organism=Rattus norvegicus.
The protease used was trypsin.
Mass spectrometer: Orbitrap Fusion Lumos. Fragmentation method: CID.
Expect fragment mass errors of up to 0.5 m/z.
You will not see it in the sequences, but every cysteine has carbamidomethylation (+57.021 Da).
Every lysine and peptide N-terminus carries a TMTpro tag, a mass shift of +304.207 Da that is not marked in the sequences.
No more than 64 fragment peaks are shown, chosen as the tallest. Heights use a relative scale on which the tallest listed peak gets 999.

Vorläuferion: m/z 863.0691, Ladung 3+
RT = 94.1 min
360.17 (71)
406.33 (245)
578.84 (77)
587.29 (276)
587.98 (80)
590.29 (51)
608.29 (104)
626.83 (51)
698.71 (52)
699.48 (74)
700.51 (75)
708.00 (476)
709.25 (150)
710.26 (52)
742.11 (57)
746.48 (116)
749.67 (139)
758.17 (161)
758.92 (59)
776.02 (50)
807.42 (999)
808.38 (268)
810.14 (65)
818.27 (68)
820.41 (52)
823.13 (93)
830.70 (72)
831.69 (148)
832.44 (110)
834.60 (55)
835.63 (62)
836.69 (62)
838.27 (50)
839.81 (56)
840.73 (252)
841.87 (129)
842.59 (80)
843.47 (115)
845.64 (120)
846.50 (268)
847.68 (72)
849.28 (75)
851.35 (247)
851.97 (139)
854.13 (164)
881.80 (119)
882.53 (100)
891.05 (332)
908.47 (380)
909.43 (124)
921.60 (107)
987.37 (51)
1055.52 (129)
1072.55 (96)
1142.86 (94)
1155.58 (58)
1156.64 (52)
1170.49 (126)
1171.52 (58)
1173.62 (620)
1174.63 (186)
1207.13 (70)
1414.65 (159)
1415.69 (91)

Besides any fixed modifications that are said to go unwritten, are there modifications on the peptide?
No.

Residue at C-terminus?
Arginine, written R.

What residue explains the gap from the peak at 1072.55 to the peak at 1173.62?
The residue mass of threonine (T) is 101.05, which matches the gap of 101.07.

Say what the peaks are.
807.42,y6
908.47,y7 +T
1055.52,y8 +F
1170.49,y9 +D
1414.65,y11 +PF
708.00,y11^2+
921.60,y15^2+
406.33,b1 +T
746.48,b4 +PEN
1072.55,b7 +NPD
1173.62,b8 +T
587.29,b8^2+
709.25,b10^2+ +PF
840.73,b12^2+ +DF
891.05,b13^2+ +T
1142.86,b17^2+
1207.13,b18^2+ +E
843.47,b5-NH3
1155.58,b8-H2O
626.83,b9-H2O^2+
700.51,b10-H2O^2+
831.69,b12-H2O^2+
758.17,b11-H2O^2+ or y12^2+
808.38,y6 isotope
909.43,y7 isotope
1171.52,y9 isotope
1174.63,b8 isotope
1415.69,y11 isotope

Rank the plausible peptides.
TPENNPDTPFDFTPENYER
Confidence in the match: near certain

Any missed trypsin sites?
The peptide contains none.

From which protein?
NADH dehydrogenase [ubiquinone] flavoprotein 2, mitochondrial (Ndufv2, P19234), residues 43 to 61.

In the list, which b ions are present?
b1, b4, b7, b8, b10, b12, b13, b17 and b18.

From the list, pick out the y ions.
y6, y7, y8, y9, y11 and y15.